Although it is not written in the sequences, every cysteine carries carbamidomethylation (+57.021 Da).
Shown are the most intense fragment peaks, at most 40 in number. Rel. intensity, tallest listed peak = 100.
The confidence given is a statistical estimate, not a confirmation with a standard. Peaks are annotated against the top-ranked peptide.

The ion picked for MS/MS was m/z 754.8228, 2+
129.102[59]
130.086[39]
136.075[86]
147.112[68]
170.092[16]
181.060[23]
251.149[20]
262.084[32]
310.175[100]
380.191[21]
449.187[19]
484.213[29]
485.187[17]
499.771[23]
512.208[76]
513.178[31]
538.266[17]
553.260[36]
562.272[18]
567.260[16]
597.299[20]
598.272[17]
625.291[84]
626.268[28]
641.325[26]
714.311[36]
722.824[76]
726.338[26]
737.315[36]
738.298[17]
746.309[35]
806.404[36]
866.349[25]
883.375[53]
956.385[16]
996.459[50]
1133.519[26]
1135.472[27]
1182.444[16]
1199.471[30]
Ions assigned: y1 147.112 | y2 310.175 | y4 553.260 | y7 883.375 | y8 996.459 | y9 1133.519 | y9++ 567.260 | b2 262.084 | b5 626.268 | b8 956.385 | b10 1199.471 | y1-H2O 129.102 | y1-NH3 130.086 | y6-NH3 738.298 | y7-NH3 866.349 | b4-CH4SO 449.187 | b5-CH4SO 562.272 | b10-CH4SO 1135.472 | b10-NH3 1182.444 | a5 598.272 | prec-CH4SO++ 722.824 | prec-NH3++ 746.309 | int(HI) 251.149 | Y immonium 136.075
Possible peptides: {"NM(+15.99)NHIQSDNEYK": "99%"}
Modified residues: oxidation on M2; Precursor mass error: -3.4 ppm; Matched intensity: 64%; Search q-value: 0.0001; Organism: Mus musculus; Precursor neutral mass: 1507.631 Da; Order not shown by the fragments: N1-M2, Q6-D8, N9-E10

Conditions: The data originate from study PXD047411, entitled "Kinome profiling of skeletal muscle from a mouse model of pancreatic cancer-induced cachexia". In terms of species, the sample is from Mus musculus. Protein cleavage by trypsin. Note that the data were acquired on Q Exactive HF with HCD fragmentation.